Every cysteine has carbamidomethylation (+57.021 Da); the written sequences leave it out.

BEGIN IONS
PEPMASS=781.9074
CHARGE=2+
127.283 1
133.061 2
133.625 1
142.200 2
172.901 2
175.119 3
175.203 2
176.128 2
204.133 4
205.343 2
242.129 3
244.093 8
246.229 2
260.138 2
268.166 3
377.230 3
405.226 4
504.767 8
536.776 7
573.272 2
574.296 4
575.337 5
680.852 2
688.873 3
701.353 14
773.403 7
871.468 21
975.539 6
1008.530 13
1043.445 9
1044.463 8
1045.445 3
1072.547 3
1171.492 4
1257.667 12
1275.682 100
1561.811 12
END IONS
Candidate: WTPGLHGLPERN[Deamidated]GK
Match probability: 0.85
Monoisotopic mass: 1561.8001 Da; Precursor mass error: +0.1 ppm; Share of listed intensity explained: 66%; Backbone bonds with an ion: 6 of 13; Precursor neutral mass: 1561.800 Da; Order not fixed by the main ion series: P3-L5, G7-L8, P9-N12, G13-K14
Labelled peaks: y2+ (204.133) | a2+ (260.138) | internal-PGL (268.166) | internal-PGLH (405.226) | y9++ (504.767) | y13++ (688.873) | y6+ (701.353) | parent-NH3++ (773.403) | y8+ (871.468) | y9+ (1008.530) | y12-H2O+ (1257.667) | y12+ (1275.682)

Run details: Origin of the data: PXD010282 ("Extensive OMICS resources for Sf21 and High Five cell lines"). Organisms in this study: Spodoptera frugiperda and Trichoplusia ni. The sample: strain: High Five; material: cells; extract: tryptic peptides, high pH reversed-phase prefractionated; method: MaxQuant Andromeda peak list, HCD FTMS. Protein cleavage by trypsin. Note that fragments of known charge are reported as if singly charged.